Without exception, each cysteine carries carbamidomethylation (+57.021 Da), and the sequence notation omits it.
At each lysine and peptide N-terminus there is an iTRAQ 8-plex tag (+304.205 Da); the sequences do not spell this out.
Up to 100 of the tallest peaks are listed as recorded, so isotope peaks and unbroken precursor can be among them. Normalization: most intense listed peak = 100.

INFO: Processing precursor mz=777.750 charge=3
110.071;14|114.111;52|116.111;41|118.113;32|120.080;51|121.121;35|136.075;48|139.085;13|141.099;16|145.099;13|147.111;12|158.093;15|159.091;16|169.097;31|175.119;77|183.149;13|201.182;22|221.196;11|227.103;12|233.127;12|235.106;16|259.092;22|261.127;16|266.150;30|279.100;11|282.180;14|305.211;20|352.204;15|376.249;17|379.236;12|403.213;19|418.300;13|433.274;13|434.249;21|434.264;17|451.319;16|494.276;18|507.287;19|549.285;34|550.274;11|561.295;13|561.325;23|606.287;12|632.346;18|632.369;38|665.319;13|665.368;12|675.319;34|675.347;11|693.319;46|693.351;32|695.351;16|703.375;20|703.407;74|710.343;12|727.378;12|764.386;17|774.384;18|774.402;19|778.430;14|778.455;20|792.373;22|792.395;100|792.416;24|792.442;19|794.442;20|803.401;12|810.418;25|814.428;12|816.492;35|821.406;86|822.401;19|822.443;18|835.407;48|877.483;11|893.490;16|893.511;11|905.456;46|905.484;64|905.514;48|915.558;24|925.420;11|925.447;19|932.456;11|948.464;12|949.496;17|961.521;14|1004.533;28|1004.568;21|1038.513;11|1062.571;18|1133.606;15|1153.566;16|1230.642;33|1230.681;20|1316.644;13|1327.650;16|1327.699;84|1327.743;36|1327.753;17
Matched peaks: 114.11 reporter ion, 116.11 reporter ion, 118.11 reporter ion, 121.12 reporter ion, 136.08 imm Y, 158.09 y1-NH3, 175.12 y1, 266.15 int(PPA), 282.18 int(PAL), 305.21 cleaved tag, 434.25 b1, 507.29 int(PPALQ), 549.29 b2, 561.30 y5, 675.32 b4-H2O, 693.32 b4, 774.40 b5-H2O, 792.40 b5, 803.40 y7-H2O, 821.41 y7, 905.48 b6, 932.46 y8-NH3, 949.50 y18²⁺, 1004.57 b7, 1062.57 y9, 1133.61 y10, 1230.64 y11, 1327.70 y12
Peptide candidates:
#1 EDGSVLVPPALQPYLGTDR: firm, 99%
Modifications: only the fixed ones
Molecular formula: C97[13C]7H167N26[15N]O33
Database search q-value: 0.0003
Protein's organism: Felis catus
Probable second peptide in the scan: GAQAAIVVYDITNTDTFAR/3 at m/z 777.41, with 561.33 b3, 632.37 b4, 710.34 y6, 915.56 b7, 1038.51 y9

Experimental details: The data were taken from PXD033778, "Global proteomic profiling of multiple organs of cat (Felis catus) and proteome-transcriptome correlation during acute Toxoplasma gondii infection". The specimen is from Felis catus. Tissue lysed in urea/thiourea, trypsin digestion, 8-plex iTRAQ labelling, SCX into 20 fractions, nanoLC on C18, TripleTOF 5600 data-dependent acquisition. The sample: time: 7 days post-infection. Protein digestion was performed with trypsin. The experiment used TripleTOF 5600 as its mass spectrometer.